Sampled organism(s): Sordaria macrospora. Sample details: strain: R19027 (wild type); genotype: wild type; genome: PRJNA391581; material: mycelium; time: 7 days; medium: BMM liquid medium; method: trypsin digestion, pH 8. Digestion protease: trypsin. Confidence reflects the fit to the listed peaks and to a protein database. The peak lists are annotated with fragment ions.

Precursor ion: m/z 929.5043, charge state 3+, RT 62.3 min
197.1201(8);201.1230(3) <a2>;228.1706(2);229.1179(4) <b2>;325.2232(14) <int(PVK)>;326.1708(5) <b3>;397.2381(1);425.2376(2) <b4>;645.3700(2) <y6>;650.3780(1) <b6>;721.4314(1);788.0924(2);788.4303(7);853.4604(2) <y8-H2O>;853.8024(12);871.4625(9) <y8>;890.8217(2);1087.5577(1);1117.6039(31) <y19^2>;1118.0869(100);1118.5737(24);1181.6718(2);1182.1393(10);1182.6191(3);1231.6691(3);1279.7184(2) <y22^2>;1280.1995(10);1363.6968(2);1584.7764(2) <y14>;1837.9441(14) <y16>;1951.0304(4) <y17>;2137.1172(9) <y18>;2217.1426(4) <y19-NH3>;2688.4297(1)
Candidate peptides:
1) VEPVKPWLPRPPNEYIPEAQASLR, probable, 90%
Mods: none
Chemical formula: C129H200N34O35
Calculated mass: 2785.4915 Da
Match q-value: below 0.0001
From protein: Amine oxidase (SMACR_08598, A0A8S8ZVK4)
Position in protein: 250-273
Neutral mass: 2785.491 Da